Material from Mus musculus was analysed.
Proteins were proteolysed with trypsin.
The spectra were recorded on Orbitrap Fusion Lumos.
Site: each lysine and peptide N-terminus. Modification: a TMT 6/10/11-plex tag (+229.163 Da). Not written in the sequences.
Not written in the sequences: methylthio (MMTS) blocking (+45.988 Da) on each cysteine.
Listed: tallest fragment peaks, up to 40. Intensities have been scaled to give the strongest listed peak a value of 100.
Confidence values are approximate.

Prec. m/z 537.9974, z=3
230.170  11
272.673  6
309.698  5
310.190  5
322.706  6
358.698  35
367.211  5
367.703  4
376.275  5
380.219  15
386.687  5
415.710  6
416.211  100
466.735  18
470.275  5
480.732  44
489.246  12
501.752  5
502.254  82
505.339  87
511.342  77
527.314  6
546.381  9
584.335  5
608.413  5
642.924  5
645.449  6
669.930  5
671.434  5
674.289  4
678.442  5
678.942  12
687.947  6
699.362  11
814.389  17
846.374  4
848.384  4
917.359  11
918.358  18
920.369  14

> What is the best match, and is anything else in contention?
{"S[+79.9663]KGGVVGIK": 0.99}

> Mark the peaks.
505.34 (p-H3PO4^3) | 230.17 (whole tag) | 546.38 (y3) | 645.45 (y4) | 608.41 (y8^2) | 376.28 (y1)

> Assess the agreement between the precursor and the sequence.
Referenced to the computed m/z of 537.9983, the error is -1.6 ppm.